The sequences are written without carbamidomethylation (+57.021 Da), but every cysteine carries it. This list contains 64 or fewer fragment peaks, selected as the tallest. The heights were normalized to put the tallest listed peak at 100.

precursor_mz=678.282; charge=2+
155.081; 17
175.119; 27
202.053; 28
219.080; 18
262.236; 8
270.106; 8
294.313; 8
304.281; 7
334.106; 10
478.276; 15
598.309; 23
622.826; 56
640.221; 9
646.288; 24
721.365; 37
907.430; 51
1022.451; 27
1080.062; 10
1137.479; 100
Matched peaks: 175.119 y(1), 478.276 y(4), 721.365 y(6), 907.430 y(8), 1022.451 y(9), 1137.479 y(10), 219.080 b(2), 334.106 b(3), 155.081 b(2)-CH4SO, 270.106 b(3)-CH4SO
Assignment: AM(ox)DDGENEGFVR
Probability: 99%
Monoisotopic mass: 1354.5459 Da
Explained intensity: 64%
Backbone bonds with an ion: 6 of 11
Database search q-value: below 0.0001
Source protein: Dihydrolipoyl dehydrogenase (lpdA, O66945)
Position in protein: 382-393
Species: Aquifex aeolicus
Neutral mass: 1354.549 Da

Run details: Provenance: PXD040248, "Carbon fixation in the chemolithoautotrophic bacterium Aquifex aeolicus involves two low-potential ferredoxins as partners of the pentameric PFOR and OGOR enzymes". Sampled organism(s): Aquifex aeolicus. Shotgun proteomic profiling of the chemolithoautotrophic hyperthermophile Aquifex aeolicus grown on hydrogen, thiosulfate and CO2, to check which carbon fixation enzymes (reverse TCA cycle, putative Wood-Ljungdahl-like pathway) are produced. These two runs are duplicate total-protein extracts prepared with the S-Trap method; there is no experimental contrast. Proteolytic enzyme: trypsin. Run on Q Exactive, fragmented with HCD.